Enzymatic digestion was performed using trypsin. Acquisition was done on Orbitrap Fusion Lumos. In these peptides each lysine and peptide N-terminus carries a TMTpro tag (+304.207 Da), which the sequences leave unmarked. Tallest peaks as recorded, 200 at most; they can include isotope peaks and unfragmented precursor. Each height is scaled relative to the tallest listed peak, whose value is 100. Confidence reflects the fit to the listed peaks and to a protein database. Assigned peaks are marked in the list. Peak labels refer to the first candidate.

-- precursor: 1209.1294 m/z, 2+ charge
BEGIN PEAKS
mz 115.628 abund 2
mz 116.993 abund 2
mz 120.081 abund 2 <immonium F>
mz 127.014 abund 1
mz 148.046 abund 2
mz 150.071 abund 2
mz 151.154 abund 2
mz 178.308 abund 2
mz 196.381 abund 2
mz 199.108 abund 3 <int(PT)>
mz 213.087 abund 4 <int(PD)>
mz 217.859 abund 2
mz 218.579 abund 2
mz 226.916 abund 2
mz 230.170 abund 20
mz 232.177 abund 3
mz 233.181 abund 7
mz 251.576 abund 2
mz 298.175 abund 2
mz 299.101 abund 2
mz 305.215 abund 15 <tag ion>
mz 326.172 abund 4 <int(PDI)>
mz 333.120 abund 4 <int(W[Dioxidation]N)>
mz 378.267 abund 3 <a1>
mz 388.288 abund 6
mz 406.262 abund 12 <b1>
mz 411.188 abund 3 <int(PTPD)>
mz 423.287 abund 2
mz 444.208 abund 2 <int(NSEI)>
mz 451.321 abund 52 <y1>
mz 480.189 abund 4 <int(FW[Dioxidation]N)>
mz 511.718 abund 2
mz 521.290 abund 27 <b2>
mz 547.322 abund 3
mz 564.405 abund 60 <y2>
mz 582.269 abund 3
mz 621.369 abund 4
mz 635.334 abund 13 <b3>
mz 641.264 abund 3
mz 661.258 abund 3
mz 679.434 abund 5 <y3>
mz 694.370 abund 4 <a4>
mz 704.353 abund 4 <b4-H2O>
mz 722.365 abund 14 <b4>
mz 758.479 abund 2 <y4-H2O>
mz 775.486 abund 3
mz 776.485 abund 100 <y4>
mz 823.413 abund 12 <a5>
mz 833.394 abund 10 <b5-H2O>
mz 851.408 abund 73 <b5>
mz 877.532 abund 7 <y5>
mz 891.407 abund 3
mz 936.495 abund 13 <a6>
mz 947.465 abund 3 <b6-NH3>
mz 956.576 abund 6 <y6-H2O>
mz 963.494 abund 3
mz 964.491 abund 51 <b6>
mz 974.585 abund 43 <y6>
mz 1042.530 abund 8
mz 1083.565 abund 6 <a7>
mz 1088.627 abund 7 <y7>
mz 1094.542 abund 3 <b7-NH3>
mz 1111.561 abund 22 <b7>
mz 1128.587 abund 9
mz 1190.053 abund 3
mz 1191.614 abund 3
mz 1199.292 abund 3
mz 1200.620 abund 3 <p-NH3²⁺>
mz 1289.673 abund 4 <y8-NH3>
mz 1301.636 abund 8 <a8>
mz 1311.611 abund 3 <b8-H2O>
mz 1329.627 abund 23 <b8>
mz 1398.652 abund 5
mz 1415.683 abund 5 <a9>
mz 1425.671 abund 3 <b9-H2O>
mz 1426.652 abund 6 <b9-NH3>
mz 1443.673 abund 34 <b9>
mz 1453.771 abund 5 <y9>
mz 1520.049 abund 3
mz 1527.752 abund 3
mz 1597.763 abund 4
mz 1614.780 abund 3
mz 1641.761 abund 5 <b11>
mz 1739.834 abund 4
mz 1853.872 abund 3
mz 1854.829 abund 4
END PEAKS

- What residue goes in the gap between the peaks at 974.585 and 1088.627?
  gap=114.042; residue=asparagine (N); residue mass=114.043

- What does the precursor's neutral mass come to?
  The value is 2416.244 Da, the product of (m/z − 1.00728) and 2.

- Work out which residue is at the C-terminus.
  Lysine (K).

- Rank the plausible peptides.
  TDNSEIFW[Dioxidation]NPTPDIK
Conf.: 0.90